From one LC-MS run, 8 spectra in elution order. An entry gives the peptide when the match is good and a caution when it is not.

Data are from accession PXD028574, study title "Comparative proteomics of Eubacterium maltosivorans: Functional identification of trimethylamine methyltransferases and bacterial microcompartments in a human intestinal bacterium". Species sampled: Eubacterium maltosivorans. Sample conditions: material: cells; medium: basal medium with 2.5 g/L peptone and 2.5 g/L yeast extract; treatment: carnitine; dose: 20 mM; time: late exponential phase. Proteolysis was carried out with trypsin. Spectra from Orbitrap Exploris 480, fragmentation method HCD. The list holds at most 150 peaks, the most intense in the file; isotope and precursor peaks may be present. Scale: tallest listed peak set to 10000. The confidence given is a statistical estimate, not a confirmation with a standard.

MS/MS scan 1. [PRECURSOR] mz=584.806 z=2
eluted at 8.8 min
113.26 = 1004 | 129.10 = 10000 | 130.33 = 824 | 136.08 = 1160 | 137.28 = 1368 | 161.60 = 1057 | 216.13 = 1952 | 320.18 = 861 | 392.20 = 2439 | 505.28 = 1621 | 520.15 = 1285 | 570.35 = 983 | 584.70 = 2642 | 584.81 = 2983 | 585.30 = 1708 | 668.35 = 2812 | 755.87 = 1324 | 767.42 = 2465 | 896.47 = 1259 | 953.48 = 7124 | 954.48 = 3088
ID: SKGEVYIC[+71.0371]AK 75%; other 25%
Fragment assignments: 129.10: y1-H2O | 136.08: imm Y | 216.13: b2 | 392.20: y3 | 505.28: y4 | 584.81: prec^2+ | 585.30: prec^2+ iso1 | 668.35: y5 | 767.42: y6 | 896.47: y7 | 953.48: y8 | 954.48: y8 iso1

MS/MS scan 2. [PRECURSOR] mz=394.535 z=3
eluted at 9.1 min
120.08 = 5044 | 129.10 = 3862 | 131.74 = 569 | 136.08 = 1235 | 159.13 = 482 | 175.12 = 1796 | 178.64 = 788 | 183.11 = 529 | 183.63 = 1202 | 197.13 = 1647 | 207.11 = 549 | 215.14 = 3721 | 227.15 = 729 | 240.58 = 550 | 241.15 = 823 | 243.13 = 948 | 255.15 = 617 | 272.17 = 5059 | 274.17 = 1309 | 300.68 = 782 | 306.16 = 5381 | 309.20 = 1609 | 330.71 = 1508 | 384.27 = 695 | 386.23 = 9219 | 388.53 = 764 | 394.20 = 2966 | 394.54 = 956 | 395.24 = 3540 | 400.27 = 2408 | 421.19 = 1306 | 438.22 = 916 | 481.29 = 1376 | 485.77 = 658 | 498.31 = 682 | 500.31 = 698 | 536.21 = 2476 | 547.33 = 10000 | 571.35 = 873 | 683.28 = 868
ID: RKVNFDDMR at M+1 99%
Protein: Trimethylamine methyltransferase (CPZ25_018055, A0A4V1GMF8)
Organism: Eubacterium maltosivorans
Fragment assignments: 120.08: imm F | 175.12: y1 | 183.63: b3-H2O^2+ | 241.15: b4-NH3^2+ | 306.16: y2 | 384.27: b3 | 388.53: prec-NH3^3+ | 394.20: prec^3+ | 394.54: prec^3+ iso1 | 421.19: y3 | 438.22: b7^2+ | 481.29: b4-NH3 | 498.31: b4 | 536.21: y4 | 683.28: y5

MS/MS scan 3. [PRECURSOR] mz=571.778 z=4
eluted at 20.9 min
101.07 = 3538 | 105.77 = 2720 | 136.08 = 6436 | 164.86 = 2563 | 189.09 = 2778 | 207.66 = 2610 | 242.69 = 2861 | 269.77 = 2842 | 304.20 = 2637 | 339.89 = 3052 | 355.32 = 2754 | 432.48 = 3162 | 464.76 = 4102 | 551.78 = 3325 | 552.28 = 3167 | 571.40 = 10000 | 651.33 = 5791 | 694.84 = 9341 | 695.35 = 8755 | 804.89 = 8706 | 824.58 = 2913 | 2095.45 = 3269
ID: SEAFLQGYSAQC[+71.0371]PMSRPGKR 40%; other 60%
Fragment assignments: 101.07: imm Q | 136.08: imm Y | 189.09: a2 | 464.76: y8^2+ | 551.78: y9^2+ | 552.28: y9^2+ iso1 | 651.33: y11^2+ | 694.84: y12^2+ | 695.35: y12^2+ iso1 | 804.89: y14^2+

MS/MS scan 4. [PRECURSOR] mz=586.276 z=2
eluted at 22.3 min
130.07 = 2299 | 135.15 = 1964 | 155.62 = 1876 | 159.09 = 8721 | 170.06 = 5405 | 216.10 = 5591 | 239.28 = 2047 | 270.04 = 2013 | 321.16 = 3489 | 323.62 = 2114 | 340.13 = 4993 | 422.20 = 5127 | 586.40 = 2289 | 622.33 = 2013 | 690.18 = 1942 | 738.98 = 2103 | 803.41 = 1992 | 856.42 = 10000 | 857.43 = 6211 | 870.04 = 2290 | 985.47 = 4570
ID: WESFTVTC[+71.0371]K 75%; other 25%
Fragment assignments: 159.09: imm W | 321.16: y2 | 422.20: y3 | 622.33: y5 | 856.42: y7 | 857.43: y7 iso1 | 985.47: y8

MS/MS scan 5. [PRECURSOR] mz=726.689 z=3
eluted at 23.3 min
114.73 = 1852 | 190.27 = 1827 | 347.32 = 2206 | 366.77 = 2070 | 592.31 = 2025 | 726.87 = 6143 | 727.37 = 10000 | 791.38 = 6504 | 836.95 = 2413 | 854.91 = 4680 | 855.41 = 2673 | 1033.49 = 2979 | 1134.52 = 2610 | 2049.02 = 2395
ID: LGAEVTCIEKDEVGGTC[+71.0371]LNR 35%; other 65%
Fragment assignments: 791.38: y7 | 854.91: y15^2+ | 855.41: y15^2+ iso1 | 1134.52: y10

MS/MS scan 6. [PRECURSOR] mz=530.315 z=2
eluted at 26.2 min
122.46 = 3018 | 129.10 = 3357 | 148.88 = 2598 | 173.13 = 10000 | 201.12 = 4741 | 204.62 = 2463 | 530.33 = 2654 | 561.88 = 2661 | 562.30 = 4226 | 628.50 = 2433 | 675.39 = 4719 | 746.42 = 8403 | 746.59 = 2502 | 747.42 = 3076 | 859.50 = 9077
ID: SIIALC[+71.0371]QLK 70%; other 30%
Fragment assignments: 129.10: y1-H2O | 173.13: a2 | 201.12: b2 | 562.30: y4 | 675.39: y5 | 746.42: y6 | 747.42: y6 iso1 | 859.50: y7

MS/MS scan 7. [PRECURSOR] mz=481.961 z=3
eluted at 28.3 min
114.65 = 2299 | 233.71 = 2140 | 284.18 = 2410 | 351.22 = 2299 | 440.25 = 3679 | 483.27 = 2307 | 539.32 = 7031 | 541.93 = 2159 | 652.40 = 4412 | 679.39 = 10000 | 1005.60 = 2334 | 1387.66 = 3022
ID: PTQLVIIPVAQHK 90%
Protein: Proline--tRNA ligase (proS, A0A4P9CCC4)
Organism: Eubacterium maltosivorans
Fragment assignments: 284.18: y2 | 440.25: b4 | 539.32: b5 | 652.40: b6 | 679.39: y6

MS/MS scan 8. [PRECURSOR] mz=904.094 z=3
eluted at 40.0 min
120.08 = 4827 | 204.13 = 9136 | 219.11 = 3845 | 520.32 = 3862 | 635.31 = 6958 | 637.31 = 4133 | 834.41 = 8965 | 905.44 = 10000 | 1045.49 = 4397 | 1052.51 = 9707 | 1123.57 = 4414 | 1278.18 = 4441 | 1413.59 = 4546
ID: AGLTIDDMDLVEANEAFAAQSC[+71.0371]AVGK 35%; other 65%
Fragment assignments: 120.08: imm F | 204.13: y2 | 219.11: internal AF | 635.31: y6 | 834.41: y8 | 1045.49: b10 | 1052.51: y10 | 1123.57: y11